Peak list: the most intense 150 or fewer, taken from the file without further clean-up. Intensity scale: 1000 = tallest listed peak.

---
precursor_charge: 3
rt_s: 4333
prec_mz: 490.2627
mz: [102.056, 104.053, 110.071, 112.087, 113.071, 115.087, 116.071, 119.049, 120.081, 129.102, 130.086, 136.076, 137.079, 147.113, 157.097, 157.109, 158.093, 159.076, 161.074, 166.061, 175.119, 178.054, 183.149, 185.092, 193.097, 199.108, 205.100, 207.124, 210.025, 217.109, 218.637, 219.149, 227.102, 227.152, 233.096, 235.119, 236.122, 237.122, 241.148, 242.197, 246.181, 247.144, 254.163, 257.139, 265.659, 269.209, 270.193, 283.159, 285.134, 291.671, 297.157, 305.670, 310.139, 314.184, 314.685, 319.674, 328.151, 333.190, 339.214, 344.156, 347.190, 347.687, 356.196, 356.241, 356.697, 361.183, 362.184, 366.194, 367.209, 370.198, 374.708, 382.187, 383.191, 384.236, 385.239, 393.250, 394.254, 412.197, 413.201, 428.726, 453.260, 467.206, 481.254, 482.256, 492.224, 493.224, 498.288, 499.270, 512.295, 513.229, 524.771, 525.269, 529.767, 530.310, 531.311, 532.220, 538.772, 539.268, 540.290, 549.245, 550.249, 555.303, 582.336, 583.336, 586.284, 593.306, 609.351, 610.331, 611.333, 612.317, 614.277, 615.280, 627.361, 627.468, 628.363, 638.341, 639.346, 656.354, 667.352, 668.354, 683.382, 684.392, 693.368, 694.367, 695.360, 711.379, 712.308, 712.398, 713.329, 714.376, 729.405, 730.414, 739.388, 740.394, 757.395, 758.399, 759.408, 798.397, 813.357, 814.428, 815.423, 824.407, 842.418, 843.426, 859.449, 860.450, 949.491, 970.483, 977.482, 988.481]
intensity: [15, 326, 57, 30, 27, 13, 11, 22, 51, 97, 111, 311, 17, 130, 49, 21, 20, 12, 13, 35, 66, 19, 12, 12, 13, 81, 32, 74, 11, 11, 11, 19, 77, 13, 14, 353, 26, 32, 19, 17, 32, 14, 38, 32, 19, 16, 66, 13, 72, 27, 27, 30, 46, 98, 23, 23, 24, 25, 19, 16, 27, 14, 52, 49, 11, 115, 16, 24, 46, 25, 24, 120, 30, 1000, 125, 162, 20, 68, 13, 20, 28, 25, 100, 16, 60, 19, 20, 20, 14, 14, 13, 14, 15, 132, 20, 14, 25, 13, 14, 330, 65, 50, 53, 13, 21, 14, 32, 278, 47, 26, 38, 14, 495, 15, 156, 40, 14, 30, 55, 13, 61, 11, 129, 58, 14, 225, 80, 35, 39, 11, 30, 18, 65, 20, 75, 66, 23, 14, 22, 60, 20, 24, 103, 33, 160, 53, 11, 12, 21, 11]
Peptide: RLNPETMPHFVK
Chance of being right: 99%
Runners-up: nothing close
Mods: none | Elemental formula: C66H105N19O17S | Mass error: +0.4 ppm | Explained intensity: 69% | Cleavages seen: 10 of 11 | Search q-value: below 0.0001 | Protein match: Translation initiation factor IF-2, chloroplastic (LtaPh_2211900, A0A640KHR1) | Position in protein: 116-127 | Taxon: Leishmania tarentolae
Peak annotations: immonium E at 102.06, immonium M at 104.05, immonium H at 110.07, immonium R-NH3 at 112.09, immonium F at 120.08, y1-H2O at 129.10, y1-NH3 at 130.09, y1 at 147.11, int PE-CO at 199.11, int TM-CO at 205.10, int PH-CO at 207.12, int FV-CO at 219.15, int PE at 227.10, int TM at 233.10, int PH at 235.12, int PH M+1 at 236.12, b4++ at 241.15, a2 at 242.20, y2 at 246.18, int FV at 247.14, int HF-CO at 257.14, y4++ at 265.66, b2 at 270.19, int HF at 285.13, b5-NH3++ at 297.16, b5++ at 305.67, int PET-H2O at 310.14, y5++ at 314.18, y5++ M+1 at 314.69, int PET at 328.15, b6-H2O++ at 347.19, b6++ at 356.20, a3 at 356.24, b6++ M+1 at 356.70, b3-NH3 at 367.21, int PHF at 382.19, int PHF M+1 at 383.19, b3 at 384.24, b3 M+1 at 385.24, y3 at 393.25, y3 M+1 at 394.25, int TMPH at 467.21, int PHFV at 481.25, int PHFV M+1 at 482.26, y4-H2O at 512.30, int MPHF at 513.23, b9-H2O++ at 529.77, y4 at 530.31, y4 M+1 at 531.31, b9++ at 538.77, b9++ M+1 at 539.27, a5 at 582.34, a5 M+1 at 583.34, b5-NH3 at 593.31, b5 at 610.33, b5 M+1 at 611.33, y5 at 627.36, y5 M+1 at 628.36, a6 at 683.38, a6 M+1 at 684.39, b6-H2O at 693.37, b6-H2O M+1 at 694.37, b6 at 711.38, a7 at 814.43, b7-H2O at 824.41, b7 at 842.42, b7 M+1 at 843.43, y7 at 859.45, y7 M+1 at 860.45, y8-H2O at 970.48
Likely also present: RPPFGTTYGMGER/3 at m/z 490.24, with y1 at 175.12, b2 at 254.16, y3 at 361.18, y4 at 492.22, y5 at 549.25, b5 at 555.30, b6 at 656.35, y6 at 712.31, b7 at 757.40, y7 at 813.36, b9 at 977.48

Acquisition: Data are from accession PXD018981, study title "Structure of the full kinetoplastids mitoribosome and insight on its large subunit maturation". The study covers Leishmania tarentolae and Trypanosoma cruzi cruzi. Proteins were cut into peptides with trypsin. Spectra from Q Exactive, fragmentation method HCD.